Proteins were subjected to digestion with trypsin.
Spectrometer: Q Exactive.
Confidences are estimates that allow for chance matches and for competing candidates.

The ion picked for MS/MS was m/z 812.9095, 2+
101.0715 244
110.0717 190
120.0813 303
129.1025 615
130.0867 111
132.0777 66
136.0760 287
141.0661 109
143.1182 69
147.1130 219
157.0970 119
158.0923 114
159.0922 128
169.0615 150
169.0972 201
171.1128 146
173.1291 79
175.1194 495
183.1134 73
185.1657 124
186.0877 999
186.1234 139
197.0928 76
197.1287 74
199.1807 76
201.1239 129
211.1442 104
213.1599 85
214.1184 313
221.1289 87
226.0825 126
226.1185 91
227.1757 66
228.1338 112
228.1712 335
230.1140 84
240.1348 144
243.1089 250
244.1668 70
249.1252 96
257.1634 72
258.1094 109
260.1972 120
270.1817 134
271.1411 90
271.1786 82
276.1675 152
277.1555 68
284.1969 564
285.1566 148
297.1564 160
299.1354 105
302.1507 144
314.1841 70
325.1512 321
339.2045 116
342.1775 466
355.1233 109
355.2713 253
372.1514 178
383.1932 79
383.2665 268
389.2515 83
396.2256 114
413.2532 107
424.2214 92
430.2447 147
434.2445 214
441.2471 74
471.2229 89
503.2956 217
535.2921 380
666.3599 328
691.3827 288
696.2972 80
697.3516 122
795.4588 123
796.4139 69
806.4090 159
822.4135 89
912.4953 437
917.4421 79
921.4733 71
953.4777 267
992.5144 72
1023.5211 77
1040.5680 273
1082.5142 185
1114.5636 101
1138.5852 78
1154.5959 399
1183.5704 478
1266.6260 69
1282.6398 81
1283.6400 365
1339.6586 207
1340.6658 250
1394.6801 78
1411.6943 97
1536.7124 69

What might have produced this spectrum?
VNQENQVFYNLTR
Certainty: 0.99

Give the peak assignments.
{"immonium Q": 101.0715, "immonium F": 120.0813, "immonium Y": 136.0760, "y1-NH3": 158.0923, "y1": 175.1194, "a2": 186.1234, "b2-NH3": 197.0928, "b2": 214.1184, "y2": 276.1675, "a3": 314.1841, "b3-NH3": 325.1512, "b3": 342.1775, "internal NQE": 372.1514, "y3": 389.2515, "b4": 471.2229, "y4": 503.2956, "y5": 666.3599, "b6-NH3": 696.2972, "y11-H2O^2": 697.3516, "y7": 912.4953, "y8-NH3": 1023.5211, "y9": 1154.5959, "y10-NH3": 1266.6260, "y10": 1283.6400, "y11-NH3": 1394.6801, "y11": 1411.6943}
Further peaks fit a co-eluting peptide: ANVGVTEFDGVTC[Propionamide]LK/2 at m/z 812.41, with y1 147.1130, b2 186.0877, y2 260.1972, b3 285.1566, y3 434.2445, b5 441.2471, y4 535.2921, y6 691.3827, y7 806.4090, y8 953.4777, y9 1082.5142, y10 1183.5704, y11 1282.6398, y12 1339.6586